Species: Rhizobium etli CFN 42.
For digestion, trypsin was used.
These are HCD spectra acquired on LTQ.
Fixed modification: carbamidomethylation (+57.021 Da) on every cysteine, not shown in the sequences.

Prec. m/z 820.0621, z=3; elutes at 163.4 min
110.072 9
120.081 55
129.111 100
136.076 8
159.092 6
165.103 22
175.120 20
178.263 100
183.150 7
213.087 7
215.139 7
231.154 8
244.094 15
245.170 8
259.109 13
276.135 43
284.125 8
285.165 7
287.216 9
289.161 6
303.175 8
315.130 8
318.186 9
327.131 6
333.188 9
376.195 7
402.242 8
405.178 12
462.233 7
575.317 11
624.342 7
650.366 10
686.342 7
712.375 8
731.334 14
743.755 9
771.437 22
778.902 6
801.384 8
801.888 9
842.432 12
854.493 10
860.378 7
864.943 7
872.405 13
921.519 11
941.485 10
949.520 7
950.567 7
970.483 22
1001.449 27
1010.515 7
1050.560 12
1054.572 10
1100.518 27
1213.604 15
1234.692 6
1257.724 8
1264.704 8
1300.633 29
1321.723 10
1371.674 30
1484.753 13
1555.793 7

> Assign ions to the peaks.
- y1, 175.120
- y3, 333.188
- y4, 462.233
- y5, 575.317
- y6, 712.375
- y7, 872.405
- y8, 1001.449
- y9, 1100.518
- y10, 1213.604
- y11, 1300.633
- y12, 1371.674
- y12++, 686.342
- y13, 1484.753
- y14, 1555.793
- y18++, 970.483
- b2, 276.135
- b3, 405.178
- b2-NH3, 259.109
- internal PDA, 284.125
- internal NPD, 327.131
- Imm-H, 110.072
- Imm-F, 120.081

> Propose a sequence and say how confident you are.
  FQENPDATALASLVECHLETGR (99%)

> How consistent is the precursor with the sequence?
The theoretical m/z is 820.0604, which gives an error of +2.0 ppm.

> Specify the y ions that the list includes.
y1, y3, y4, y5, y6, y7, y8, y9, y10, y11, y12, y13, y14 and y18.

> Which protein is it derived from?
Pseudouridine synthase (rluD, Q2K4Y2), residues 250 to 271.

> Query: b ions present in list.
b2 and b3.